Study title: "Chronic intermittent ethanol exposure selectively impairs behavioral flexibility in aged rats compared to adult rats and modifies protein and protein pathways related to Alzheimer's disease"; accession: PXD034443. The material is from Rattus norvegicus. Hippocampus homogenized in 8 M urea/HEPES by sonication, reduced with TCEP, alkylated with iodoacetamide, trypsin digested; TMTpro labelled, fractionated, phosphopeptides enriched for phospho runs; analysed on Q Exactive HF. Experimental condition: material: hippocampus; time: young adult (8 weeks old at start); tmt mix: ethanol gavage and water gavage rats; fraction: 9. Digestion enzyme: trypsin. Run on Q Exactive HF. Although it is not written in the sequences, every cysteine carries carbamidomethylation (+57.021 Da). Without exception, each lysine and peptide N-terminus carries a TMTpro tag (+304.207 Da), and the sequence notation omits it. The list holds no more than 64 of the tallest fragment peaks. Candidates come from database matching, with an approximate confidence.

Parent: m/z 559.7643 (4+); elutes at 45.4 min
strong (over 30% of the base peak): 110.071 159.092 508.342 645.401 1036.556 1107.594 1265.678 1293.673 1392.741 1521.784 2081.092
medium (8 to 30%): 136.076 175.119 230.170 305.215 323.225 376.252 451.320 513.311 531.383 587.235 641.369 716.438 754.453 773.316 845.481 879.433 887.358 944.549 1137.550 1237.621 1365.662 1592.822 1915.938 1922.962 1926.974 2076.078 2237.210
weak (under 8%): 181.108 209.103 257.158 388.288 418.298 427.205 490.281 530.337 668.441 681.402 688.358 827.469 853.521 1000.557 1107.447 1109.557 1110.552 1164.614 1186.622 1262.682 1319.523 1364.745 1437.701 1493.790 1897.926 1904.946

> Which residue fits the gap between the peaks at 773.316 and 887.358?
Measured gap 114.042 versus residue mass 114.043: a match to asparagine (N).

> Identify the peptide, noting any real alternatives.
{"AHQLVM(ox)EGYNWCHDR": "confident"}

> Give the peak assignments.
m/z 175.119: y_1
m/z 427.205: y_3
m/z 587.235: y_4
m/z 773.316: y_5
m/z 887.358: y_6
m/z 1107.447: y_8
m/z 376.252: b_1
m/z 513.311: b_2
m/z 257.158: b_2++
m/z 641.369: b_3
m/z 754.453: b_4
m/z 853.521: b_5
m/z 1000.557: b_6
m/z 1186.622: b_8
m/z 1319.523: y_10-CH4SO
m/z 110.071: imm H
m/z 136.076: imm Y
m/z 159.092: imm W
m/z 305.215: cleaved tag